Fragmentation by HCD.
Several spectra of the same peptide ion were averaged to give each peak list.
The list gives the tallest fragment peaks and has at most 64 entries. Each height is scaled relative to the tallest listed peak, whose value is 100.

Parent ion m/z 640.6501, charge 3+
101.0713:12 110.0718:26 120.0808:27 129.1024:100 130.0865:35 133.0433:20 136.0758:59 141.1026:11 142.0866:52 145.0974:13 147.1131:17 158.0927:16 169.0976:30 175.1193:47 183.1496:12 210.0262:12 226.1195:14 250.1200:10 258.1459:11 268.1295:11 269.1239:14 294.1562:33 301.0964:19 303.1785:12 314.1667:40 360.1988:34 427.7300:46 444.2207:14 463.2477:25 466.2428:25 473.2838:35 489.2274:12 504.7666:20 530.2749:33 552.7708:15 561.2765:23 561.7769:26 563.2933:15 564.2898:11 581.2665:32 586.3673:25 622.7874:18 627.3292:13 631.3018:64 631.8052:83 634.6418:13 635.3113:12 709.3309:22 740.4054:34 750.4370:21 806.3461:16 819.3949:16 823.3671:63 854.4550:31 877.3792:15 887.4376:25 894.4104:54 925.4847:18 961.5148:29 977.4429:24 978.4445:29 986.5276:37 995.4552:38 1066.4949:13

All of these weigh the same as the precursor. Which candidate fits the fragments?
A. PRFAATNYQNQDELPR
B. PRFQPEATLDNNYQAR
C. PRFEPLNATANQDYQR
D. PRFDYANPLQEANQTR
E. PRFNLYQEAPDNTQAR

C

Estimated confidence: 99%
Matched peaks:
ion	m/z
y1	175.1193
y2	303.1785
y3	466.2428
y4	581.2665
y5	709.3309
y6	823.3671
y7	894.4104
y8	995.4552
y9	1066.4949
b4	530.2749
b5	627.3292
b5²⁺	314.1667
b6	740.4054
b7	854.4550
b7²⁺	427.7300
b8	925.4847
b8²⁺	463.2477
y1-NH3	158.0927
y6-NH3	806.3461
y7-NH3	877.3792
y8-H2O	977.4429
y8-NH3	978.4445
y8-H2O²⁺	489.2274
b9-H2O²⁺	504.7666
prec-H2O³⁺	634.6418
immonium Q	101.0713
immonium F	120.0808
immonium Y	136.0758